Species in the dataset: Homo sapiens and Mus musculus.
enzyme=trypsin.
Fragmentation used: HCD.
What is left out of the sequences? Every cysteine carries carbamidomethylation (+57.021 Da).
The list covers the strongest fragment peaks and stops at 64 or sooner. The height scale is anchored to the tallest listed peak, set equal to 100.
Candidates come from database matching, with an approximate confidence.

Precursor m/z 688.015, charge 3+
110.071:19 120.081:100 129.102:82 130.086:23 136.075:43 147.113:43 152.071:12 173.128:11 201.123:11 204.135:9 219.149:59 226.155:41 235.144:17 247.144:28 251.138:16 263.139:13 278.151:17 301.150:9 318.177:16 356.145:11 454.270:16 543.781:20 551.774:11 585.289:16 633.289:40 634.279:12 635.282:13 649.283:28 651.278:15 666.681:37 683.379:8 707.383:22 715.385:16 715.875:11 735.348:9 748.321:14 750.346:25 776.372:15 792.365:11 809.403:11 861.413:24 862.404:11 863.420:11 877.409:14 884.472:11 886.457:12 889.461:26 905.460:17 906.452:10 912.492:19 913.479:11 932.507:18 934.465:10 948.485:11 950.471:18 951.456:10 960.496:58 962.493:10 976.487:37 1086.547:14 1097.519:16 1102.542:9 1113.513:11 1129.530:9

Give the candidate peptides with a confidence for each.
(ac)-M(ox)FRIEGLAPKLDPEEMK (prob. 0.99)

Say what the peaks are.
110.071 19 ?
120.081 100 imm. F
129.102 82 y(1)-H2O+
130.086 23 y(1)-NH3+
136.075 43 ?
147.113 43 y(1)+
152.071 12 ?
173.128 11 ?
201.123 11 ?
204.135 9 ?
219.149 59 ?
226.155 41 ?
235.144 17 ?
247.144 28 ?
251.138 16 ?
263.139 13 ?
278.151 17 y(2)+
301.150 9 ?
318.177 16 ?
356.145 11 int PEE
454.270 16 ?
543.781 20 y(9)++
551.774 11 ?
585.289 16 ?
633.289 40 y(5)+
634.279 12 ?
635.282 13 ?
649.283 28 ?
651.278 15 ?
666.681 37 precursor-CH4SO+++
683.379 8 ?
707.383 22 ?
715.385 16 b(12)++
715.875 11 ?
735.348 9 b(5)+
748.321 14 y(6)+
750.346 25 ?
776.372 15 ?
792.365 11 b(6)+
809.403 11 ?
861.413 24 y(7)+
862.404 11 ?
863.420 11 ?
877.409 14 ?
884.472 11 ?
886.457 12 ?
889.461 26 ?
905.460 17 b(7)+
906.452 10 ?
912.492 19 b(8)-CH4SO+
913.479 11 ?
932.507 18 ?
934.465 10 ?
948.485 11 ?
950.471 18 ?
951.456 10 ?
960.496 58 ?
962.493 10 ?
976.487 37 b(8)+
1086.547 14 y(9)+
1097.519 16 ?
1102.542 9 ?
1113.513 11 ?
1129.530 9 ?

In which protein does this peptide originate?
Mitochondrial import receptor subunit TOM5 homolog (TOMM5, Q8N4H5, Homo sapiens), residues 1 to 17; number of other genes with the same peptide: 1.

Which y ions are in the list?
y1, y2, y5, y6, y7 and y9.

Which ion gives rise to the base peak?
That's imm. F at m/z 120.081, in other words the immonium ion of phenylalanine.